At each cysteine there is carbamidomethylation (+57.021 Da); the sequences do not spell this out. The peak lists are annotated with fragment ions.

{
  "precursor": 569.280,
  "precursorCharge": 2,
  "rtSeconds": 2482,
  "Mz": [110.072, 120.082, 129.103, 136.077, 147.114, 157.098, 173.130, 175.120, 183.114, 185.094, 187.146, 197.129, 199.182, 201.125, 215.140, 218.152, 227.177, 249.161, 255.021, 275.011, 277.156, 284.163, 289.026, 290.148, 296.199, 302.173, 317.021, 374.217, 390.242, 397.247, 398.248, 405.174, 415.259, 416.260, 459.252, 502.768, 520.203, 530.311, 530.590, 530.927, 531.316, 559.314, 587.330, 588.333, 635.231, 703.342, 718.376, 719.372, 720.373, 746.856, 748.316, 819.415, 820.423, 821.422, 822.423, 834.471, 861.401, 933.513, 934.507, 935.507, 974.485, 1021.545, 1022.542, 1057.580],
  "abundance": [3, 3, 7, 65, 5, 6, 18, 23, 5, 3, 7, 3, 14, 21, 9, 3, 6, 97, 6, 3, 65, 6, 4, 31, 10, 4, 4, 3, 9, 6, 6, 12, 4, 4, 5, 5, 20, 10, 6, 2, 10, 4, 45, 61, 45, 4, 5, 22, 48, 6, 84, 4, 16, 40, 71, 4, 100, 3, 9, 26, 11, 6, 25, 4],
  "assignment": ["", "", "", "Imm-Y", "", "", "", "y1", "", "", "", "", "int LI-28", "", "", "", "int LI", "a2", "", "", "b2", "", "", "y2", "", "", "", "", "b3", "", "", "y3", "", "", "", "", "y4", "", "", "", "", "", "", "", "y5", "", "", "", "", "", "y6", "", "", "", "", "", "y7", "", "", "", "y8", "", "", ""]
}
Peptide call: YLILDDDDR
Reliability: 99%
Alternatives: none
Matched intensity: 49% | Bonds covered: 8 of 8 | Protein's organism: Homo sapiens | Measured neutral mass: 1136.545 Da | Order taken from the database: none

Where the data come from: The sample was prepared from Homo sapiens. Fragmentation technique: HCD.